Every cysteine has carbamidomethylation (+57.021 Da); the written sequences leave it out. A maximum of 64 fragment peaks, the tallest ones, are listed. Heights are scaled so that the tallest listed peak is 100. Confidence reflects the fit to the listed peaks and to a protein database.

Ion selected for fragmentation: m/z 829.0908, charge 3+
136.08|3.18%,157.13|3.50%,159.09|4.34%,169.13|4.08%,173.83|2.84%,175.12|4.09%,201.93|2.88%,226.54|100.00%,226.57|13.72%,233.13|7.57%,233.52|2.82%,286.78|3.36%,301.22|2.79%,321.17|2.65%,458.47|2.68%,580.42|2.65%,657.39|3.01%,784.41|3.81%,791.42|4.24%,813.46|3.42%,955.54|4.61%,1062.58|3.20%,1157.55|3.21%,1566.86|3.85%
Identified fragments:
159.09: imm. W
175.12: y1
233.13: a2
657.39: y5
813.46: y7
955.54: y9
1566.86: y15
Peptide call: M[Oxidation]IWTEELPASLDQAAGVVVFHR [0.60]
Observed mass: 2484.251 Da

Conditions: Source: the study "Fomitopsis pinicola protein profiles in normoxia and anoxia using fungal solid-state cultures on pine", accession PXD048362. Taxon: Fomitopsis pinicola. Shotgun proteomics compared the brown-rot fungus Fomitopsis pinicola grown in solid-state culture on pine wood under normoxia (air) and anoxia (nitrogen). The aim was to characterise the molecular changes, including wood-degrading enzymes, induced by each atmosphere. Cleavage enzyme: trypsin. Acquisition was done on Orbitrap Exploris 480.